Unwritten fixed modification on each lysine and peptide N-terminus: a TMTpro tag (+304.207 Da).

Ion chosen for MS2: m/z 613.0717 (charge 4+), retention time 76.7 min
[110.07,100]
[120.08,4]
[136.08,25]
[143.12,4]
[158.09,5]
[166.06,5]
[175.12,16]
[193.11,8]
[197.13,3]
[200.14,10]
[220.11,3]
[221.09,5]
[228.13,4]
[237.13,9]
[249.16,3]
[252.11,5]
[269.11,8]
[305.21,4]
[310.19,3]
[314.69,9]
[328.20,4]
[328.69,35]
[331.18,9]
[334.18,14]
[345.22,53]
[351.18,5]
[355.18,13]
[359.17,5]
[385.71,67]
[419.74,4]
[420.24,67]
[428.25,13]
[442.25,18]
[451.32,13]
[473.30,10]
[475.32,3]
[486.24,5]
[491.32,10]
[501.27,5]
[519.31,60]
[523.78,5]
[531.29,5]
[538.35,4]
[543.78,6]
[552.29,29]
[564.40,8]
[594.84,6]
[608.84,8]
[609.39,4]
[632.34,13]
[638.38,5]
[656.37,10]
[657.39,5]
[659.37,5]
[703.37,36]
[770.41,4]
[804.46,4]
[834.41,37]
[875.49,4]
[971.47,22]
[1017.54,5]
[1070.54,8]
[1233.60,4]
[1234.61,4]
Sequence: DVHNIYGLYVHMATADGLR
Confidence: very strong, 99%
Monoisotopic mass: 2448.2545 Da
Error: +1.3 ppm
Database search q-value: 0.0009
From protein: Neutral alpha-glucosidase AB (GANAB, Q14697)
Taxon: Homo sapiens
Measured neutral mass: 2448.258 Da
Order taken from the database: A15-D16, G17-L18
Assigned peaks: 110.07 is imm H; 136.08 is imm Y; 158.09 is y(1)-NH3; 175.12 is y(1); 200.14 is internal NI-CO; 221.09 is internal YG; 228.13 is internal NI; 237.13 is internal VH; 252.11 is internal HN; 269.11 is internal HM; 305.21 is whole tag; 328.20 is y(3)-NH3; 328.69 is b(3)++; 334.18 is internal IYG; 345.22 is y(3); 351.18 is internal VHN; 385.71 is b(4)++; 420.24 is b(1); 442.25 is b(5)++; 486.24 is y(9)++; 491.32 is a(2); 519.31 is b(2); 523.78 is b(6)++; 531.29 is y(5); 543.78 is b(7)-NH3++; 552.29 is b(7)++; 608.84 is b(8)++; 632.34 is y(6); 656.37 is b(3); 703.37 is y(7); 770.41 is b(4); 834.41 is y(8); 971.47 is y(9); 1070.54 is y(10); 1233.60 is y(11); 1234.61 is y(11) isotope

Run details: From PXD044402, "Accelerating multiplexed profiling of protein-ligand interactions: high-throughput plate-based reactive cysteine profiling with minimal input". The sample was taken from Homo sapiens. enzyme=trypsin. Tandem mass spectra were obtained on Orbitrap Eclipse by means of HCD fragmentation.